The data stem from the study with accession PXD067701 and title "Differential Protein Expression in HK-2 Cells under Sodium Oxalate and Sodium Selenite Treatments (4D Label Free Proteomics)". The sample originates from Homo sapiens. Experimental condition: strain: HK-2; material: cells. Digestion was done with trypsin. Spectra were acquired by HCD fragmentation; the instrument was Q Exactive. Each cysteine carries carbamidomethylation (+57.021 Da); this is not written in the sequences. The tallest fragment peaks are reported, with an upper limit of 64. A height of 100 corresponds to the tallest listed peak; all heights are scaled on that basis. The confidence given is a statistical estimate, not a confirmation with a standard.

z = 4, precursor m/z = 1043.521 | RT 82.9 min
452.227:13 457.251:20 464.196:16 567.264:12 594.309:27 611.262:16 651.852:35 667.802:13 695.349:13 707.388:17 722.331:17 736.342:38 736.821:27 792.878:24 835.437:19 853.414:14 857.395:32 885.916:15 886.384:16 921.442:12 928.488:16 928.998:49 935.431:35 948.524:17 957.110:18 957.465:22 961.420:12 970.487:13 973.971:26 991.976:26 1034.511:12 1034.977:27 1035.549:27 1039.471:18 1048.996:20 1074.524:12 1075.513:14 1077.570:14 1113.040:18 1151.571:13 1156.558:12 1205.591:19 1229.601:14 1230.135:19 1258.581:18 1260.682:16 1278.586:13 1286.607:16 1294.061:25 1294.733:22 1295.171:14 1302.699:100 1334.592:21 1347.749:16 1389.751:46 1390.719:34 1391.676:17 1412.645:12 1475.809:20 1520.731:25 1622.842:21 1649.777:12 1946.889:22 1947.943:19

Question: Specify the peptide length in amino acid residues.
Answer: The peptide has 35 residues.

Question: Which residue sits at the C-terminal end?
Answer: Lysine, written K.

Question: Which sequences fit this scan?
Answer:
* NTVHDQEHIMEHLEGVINKPEAEMSPQELQLHYFK (99%)

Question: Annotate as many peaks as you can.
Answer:
| m/z | ion |
|---|---|
| 452.227 | b4 |
| 457.251 | y3 |
| 594.309 | y4 |
| 651.852 | y10++ |
| 667.802 | b11++ |
| 695.349 | y11++ |
| 707.388 | y5 |
| 792.878 | b13++ |
| 835.437 | y6 |
| 857.395 | b14++ |
| 935.431 | b16++ |
| 948.524 | y7 |
| 957.110 | b25+++ |
| 961.420 | b8 |
| 973.971 | y16++ |
| 991.976 | b17++ |
| 1048.996 | b18++ |
| 1077.570 | y8 |
| 1113.040 | b19++ |
| 1151.571 | y19++ |
| 1302.699 | y10 |
| 1334.592 | b11 |
| 1391.676 | b24++ |
| 1520.731 | y12 |
| 1649.777 | y13 |